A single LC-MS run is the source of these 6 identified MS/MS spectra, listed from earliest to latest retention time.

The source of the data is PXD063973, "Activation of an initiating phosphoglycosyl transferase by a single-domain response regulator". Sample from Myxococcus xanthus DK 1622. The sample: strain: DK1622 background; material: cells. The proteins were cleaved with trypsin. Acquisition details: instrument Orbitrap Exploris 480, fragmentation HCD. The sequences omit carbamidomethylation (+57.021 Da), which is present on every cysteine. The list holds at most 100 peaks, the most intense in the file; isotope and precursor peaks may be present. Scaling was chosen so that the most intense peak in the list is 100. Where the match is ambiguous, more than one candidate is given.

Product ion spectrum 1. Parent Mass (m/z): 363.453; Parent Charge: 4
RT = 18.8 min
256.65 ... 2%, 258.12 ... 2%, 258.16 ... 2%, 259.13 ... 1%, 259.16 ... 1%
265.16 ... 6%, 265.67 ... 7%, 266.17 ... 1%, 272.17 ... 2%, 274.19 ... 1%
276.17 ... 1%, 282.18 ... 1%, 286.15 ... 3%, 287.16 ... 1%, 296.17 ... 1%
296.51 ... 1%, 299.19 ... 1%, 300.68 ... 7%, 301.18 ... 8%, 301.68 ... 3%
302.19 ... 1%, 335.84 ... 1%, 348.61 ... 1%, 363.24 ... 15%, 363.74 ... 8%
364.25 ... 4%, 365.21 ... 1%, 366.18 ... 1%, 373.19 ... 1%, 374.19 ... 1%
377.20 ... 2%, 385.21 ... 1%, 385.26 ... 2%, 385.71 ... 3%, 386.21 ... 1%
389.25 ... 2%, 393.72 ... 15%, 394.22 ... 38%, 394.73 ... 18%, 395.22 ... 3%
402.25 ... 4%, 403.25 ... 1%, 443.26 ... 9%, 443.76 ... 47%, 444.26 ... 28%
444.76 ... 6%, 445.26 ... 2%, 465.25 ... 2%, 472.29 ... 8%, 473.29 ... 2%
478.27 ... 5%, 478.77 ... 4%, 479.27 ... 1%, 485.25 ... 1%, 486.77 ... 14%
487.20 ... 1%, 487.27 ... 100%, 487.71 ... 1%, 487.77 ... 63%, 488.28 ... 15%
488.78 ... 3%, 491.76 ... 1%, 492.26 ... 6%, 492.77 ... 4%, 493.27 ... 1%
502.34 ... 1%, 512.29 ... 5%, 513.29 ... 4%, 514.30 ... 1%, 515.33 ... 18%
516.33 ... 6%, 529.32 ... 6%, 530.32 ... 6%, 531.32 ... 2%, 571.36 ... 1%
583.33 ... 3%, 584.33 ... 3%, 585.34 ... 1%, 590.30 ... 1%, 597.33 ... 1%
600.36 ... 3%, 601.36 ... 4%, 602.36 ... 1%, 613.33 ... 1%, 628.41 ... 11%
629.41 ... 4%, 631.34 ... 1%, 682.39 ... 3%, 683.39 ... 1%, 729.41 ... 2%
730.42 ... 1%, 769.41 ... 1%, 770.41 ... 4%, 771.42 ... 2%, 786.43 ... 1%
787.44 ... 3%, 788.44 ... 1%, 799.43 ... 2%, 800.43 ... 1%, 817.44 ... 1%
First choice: GTVDLHVPEDLKK - 90%
Calculated mass: 1449.7827 Da
Peak identities:
- 365.21: y6²⁺
- 465.25: y12³⁺
- 597.33: y10²⁺
- 729.41: y6
- 730.42: y6 13C

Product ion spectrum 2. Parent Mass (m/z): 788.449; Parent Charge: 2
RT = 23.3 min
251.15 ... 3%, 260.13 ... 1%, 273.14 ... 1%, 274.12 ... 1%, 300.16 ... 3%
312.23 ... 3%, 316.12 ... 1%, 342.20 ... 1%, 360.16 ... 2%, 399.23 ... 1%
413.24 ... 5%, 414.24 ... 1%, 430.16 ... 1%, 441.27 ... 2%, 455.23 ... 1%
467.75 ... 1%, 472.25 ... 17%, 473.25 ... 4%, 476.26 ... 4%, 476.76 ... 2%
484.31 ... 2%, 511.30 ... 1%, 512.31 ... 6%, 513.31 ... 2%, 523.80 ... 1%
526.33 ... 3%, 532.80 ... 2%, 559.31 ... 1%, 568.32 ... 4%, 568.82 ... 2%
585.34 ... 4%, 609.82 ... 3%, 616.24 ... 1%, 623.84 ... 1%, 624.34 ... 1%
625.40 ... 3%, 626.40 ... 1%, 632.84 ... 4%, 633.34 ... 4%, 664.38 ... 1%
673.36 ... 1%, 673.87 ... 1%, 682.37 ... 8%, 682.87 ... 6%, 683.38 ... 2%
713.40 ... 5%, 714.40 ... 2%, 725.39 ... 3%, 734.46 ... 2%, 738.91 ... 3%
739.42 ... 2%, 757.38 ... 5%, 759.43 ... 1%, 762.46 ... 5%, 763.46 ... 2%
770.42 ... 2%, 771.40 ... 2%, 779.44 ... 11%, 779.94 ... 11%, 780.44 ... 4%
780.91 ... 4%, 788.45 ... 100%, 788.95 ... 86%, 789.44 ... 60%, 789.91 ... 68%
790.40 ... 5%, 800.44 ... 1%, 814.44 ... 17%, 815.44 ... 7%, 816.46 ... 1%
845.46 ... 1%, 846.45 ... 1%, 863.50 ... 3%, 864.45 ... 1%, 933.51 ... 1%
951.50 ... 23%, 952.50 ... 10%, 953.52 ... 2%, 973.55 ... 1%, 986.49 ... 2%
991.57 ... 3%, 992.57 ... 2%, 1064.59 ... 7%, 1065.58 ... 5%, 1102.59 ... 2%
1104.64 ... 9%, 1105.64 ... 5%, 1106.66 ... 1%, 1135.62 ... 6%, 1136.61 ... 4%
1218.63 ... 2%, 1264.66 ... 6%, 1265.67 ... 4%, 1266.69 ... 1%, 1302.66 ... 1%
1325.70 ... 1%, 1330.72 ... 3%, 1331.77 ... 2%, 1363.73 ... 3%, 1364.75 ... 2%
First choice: VLVEALHTQIPEAR - 99%
Calculated mass: 1574.8780 Da
Peak identities:
- 251.15: LH internal
- 300.16: VEA internal
- 312.23: b3
- 342.20: LVE internal
- 413.24: LVEA internal
- 414.24: LVEA internal 13C
- 441.27: b4
- 455.23: y4-NH3
- 467.75: y8-NH3²⁺
- 472.25: y4
- 473.25: y4 13C
- 476.26: y8²⁺
- 476.76: y8²⁺ 13C
- 484.31: a5
- 512.31: b5
- 513.31: b5 13C
- 523.80: y9-H2O²⁺
- 532.80: y9²⁺
- 559.31: y10-H2O²⁺
- 568.32: y10²⁺
- 568.82: y10²⁺ 13C
- 585.34: y5
- 623.84: y11-H2O²⁺
- 624.34: y11-H2O²⁺ 13C
- 625.40: b6
- 626.40: b6 13C
- 632.84: y11²⁺
- 633.34: y11²⁺ 13C
- 673.36: y12-H2O²⁺
- 673.87: y12-NH3²⁺
- 682.37: y12²⁺
- 682.87: y12²⁺ 13C
- 713.40: y6
- 714.40: y6 13C
- 734.46: a7
- 738.91: y13²⁺
- 739.42: y13²⁺ 13C
- 762.46: b7
- 763.46: b7 13C
- 779.44: p-H2O²⁺
- 779.94: p-H2O²⁺ 13C
- 780.44: p-H2O²⁺ 13C2
- 788.45: p²⁺
- 788.95: p²⁺ 13C
- 814.44: y7
- 815.44: y7 13C
- 863.50: b8
- 933.51: y8-H2O
- 951.50: y8
- 952.50: y8 13C
- 973.55: b9-H2O
- 991.57: b9
- 992.57: b9 13C
- 1064.59: y9
- 1065.58: y9 13C
- 1104.64: b10
- 1105.64: b10 13C
- 1135.62: y10
- 1264.66: y11
- 1265.67: y11 13C
- 1330.72: b12
- 1363.73: y12

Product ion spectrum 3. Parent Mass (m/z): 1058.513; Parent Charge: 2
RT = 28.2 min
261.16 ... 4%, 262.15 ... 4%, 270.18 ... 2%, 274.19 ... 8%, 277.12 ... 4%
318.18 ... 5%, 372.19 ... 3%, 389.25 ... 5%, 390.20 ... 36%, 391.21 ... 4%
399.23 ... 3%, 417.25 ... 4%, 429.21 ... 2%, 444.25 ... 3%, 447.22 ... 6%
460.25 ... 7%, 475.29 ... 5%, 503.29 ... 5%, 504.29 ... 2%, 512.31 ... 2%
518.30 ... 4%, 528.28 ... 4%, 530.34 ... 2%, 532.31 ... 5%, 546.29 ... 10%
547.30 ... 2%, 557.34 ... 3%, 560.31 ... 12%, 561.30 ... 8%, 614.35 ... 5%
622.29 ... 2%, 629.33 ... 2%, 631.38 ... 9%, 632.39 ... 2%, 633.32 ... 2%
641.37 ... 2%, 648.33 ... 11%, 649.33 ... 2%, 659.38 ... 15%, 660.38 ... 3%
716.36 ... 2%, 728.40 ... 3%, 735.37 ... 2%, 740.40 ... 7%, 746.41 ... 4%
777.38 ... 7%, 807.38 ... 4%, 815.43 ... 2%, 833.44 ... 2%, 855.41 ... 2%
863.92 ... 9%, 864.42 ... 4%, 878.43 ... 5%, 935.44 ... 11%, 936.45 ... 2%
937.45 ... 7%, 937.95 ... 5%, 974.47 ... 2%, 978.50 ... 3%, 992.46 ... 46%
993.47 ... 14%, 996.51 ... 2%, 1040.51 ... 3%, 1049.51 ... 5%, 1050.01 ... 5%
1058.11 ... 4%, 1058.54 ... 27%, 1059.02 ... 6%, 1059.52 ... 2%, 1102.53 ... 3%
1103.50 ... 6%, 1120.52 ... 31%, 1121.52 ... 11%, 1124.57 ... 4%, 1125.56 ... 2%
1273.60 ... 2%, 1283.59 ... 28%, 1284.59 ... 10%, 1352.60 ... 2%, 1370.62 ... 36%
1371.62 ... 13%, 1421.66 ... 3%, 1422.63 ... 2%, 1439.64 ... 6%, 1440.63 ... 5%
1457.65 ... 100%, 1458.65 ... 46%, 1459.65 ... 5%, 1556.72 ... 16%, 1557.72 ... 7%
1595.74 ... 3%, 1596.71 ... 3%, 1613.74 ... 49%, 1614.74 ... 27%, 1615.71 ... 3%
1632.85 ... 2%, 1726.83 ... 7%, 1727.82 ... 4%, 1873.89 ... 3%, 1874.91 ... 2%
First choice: LEFLGVSSYQGGTESTGEVR - 99%
Calculated mass: 2115.0120 Da
Peak identities:
- 261.16: FL internal
- 270.18: LGV internal
- 274.19: y2
- 277.12: EF internal
- 318.18: FLG internal
- 390.20: b3
- 391.21: b3 13C
- 417.25: FLGV internal
- 447.22: EFLG internal
- 460.25: y4
- 475.29: a4
- 503.29: b4
- 504.29: b4 13C
- 532.31: a5
- 560.31: b5
- 561.30: y5
- 631.38: a6
- 632.39: a6 13C
- 641.37: b6-H2O
- 648.33: y6
- 649.33: y6 13C
- 659.38: b6
- 660.38: b6 13C
- 728.40: b7-H2O
- 746.41: b7
- 777.38: y7
- 807.38: y16²⁺
- 815.43: b8-H2O
- 833.44: b8
- 863.92: y17²⁺
- 864.42: y17²⁺ 13C
- 878.43: y8
- 935.44: y9
- 936.45: y9 13C
- 937.45: y18²⁺
- 937.95: y18²⁺ 13C
- 978.50: b9-H2O
- 992.46: y10
- 993.47: y10 13C
- 996.51: b9
- 1049.51: p-H2O²⁺
- 1050.01: p-H2O²⁺ 13C
- 1103.50: y11-NH3
- 1120.52: y11
- 1121.52: y11 13C
- 1124.57: b10
- 1283.59: y12
- 1284.59: y12 13C
- 1352.60: y13-H2O
- 1370.62: y13
- 1371.62: y13 13C
- 1439.64: y14-H2O
- 1457.65: y14
- 1458.65: y14 13C
- 1459.65: y14 13C2
- 1556.72: y15
- 1557.72: y15 13C
- 1595.74: y16-H2O
- 1596.71: y16-NH3
- 1613.74: y16
- 1614.74: y16 13C
- 1726.83: y17
- 1873.89: y18

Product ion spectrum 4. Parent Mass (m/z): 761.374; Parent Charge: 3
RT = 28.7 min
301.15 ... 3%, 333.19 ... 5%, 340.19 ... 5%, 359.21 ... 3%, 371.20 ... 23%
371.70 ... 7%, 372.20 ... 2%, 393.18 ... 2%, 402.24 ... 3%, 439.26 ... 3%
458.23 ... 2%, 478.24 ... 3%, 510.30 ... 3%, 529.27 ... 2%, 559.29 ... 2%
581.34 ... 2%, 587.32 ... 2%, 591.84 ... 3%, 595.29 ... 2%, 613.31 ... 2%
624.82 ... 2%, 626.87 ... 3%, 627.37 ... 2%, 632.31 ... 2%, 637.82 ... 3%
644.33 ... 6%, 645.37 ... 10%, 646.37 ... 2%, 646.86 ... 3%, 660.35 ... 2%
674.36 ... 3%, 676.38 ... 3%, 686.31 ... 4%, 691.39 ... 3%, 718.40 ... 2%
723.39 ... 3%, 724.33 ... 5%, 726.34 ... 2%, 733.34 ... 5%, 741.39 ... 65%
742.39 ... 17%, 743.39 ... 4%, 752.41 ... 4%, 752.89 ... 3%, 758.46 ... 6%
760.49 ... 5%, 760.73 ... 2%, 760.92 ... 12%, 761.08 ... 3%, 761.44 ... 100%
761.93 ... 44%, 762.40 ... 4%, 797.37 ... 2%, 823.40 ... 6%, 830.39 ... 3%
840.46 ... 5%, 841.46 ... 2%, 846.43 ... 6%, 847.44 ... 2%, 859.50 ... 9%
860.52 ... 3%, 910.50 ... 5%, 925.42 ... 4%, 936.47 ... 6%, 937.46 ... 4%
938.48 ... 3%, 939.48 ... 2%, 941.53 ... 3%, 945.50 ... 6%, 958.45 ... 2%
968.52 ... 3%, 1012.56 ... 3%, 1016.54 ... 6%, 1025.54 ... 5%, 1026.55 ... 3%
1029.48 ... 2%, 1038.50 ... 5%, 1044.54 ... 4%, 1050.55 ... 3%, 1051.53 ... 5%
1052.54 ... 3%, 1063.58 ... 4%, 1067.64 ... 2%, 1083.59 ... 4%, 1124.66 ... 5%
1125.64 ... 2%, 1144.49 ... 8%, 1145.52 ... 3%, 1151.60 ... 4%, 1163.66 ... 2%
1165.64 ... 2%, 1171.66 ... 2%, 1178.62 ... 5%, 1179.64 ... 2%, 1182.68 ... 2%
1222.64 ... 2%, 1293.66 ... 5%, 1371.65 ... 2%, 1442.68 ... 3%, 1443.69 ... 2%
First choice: AGTLDADWQADLGGAVPGGQGPTK - 99%
Calculated mass: 2281.0975 Da
Peak identities:
- 371.20: y8²⁺
- 371.70: y8²⁺ 13C
- 402.24: y4
- 458.23: b5
- 529.27: b6
- 587.32: y6
- 644.33: y7
- 723.39: y8-H2O
- 741.39: y8
- 742.39: y8 13C
- 743.39: y8 13C2
- 840.46: y9
- 841.46: y9 13C
- 958.45: b9
- 968.52: y11
- 1025.54: y12
- 1026.55: y12 13C
- 1029.48: b10
- 1144.49: b11
- 1371.65: b14
- 1442.68: b15
- 1443.69: b15 13C

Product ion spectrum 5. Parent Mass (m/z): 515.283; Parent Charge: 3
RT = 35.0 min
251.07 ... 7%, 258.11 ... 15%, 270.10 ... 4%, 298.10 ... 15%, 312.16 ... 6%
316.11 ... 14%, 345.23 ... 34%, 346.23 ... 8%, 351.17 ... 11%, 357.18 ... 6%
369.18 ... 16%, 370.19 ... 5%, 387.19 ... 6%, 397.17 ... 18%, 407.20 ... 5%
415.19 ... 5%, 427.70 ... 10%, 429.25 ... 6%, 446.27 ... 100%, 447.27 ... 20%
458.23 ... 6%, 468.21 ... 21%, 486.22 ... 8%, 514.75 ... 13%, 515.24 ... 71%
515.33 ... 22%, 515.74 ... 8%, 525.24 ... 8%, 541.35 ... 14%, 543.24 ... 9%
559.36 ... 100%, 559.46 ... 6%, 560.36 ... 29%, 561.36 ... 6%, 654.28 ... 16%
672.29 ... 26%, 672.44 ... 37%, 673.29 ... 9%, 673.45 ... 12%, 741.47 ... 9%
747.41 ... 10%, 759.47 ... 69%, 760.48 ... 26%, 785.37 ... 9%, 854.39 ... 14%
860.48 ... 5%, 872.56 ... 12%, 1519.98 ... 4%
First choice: EGEVAGEISLLTGLR - 99%
Calculated mass: 1542.8253 Da
Peak identities:
- 258.11: AGE internal
- 298.10: b3-H2O
- 316.11: b3
- 345.23: y3
- 346.23: y3 13C
- 357.18: GEVA internal
- 397.17: b4-H2O
- 415.19: b4
- 429.25: y4-NH3
- 446.27: y4
- 447.27: y4 13C
- 458.23: a5
- 468.21: b5-H2O
- 486.22: b5
- 541.35: y5-H2O
- 543.24: b6
- 559.36: y5
- 560.36: y5 13C
- 561.36: y5 13C2
- 654.28: b7-H2O
- 672.29: b7
- 672.44: y6
- 673.29: b7 13C
- 673.45: y6 13C
- 741.47: y7-H2O
- 759.47: y7
- 760.48: y7 13C
- 785.37: b8
- 854.39: b9-H2O
- 872.56: y8

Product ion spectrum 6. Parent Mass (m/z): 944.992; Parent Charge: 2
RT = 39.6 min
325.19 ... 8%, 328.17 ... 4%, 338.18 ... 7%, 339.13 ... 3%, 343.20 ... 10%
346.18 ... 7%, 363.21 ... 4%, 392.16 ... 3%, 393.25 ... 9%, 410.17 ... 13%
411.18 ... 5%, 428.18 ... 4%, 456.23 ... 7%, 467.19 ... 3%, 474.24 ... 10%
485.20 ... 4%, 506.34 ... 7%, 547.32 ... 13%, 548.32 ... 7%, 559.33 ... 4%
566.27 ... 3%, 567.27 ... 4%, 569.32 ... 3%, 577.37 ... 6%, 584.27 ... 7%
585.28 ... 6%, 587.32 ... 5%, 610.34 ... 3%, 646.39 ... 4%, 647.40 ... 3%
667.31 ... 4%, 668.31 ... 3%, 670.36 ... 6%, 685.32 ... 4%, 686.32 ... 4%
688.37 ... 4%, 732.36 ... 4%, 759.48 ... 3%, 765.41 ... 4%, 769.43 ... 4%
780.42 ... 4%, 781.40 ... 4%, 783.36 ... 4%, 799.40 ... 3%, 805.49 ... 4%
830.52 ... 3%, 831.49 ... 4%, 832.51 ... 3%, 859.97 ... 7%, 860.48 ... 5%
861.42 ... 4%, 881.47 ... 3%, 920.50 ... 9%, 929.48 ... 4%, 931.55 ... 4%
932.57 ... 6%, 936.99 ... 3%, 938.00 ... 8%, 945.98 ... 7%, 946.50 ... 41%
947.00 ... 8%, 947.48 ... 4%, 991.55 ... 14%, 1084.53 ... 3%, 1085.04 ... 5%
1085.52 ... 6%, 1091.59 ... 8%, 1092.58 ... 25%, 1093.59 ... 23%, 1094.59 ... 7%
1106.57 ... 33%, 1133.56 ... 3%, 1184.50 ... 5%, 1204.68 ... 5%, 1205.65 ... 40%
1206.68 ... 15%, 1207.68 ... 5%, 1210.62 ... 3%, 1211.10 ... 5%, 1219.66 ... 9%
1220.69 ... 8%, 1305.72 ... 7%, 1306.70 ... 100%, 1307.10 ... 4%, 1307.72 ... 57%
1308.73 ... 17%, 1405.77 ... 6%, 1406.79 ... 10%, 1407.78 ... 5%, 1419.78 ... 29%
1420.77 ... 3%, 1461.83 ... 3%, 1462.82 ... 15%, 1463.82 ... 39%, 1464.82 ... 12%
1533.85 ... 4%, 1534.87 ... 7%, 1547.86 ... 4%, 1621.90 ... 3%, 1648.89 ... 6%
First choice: DGPSAGVTICTALVSALTR - 90%
Calculated mass: 1887.9724 Da
Peak identities:
- 339.13: b4-H2O
- 410.17: b5-H2O
- 428.18: b5
- 467.19: b6-H2O
- 485.20: b6
- 547.32: y5
- 566.27: b7-H2O
- 584.27: b7
- 646.39: y6
- 647.40: y6 13C
- 667.31: b8-H2O
- 668.31: b8-H2O 13C
- 685.32: b8
- 759.48: y7
- 830.52: y8
- 931.55: y9
- 1091.59: y10
- 1204.68: y11
- 1305.72: y12
- 1461.83: y14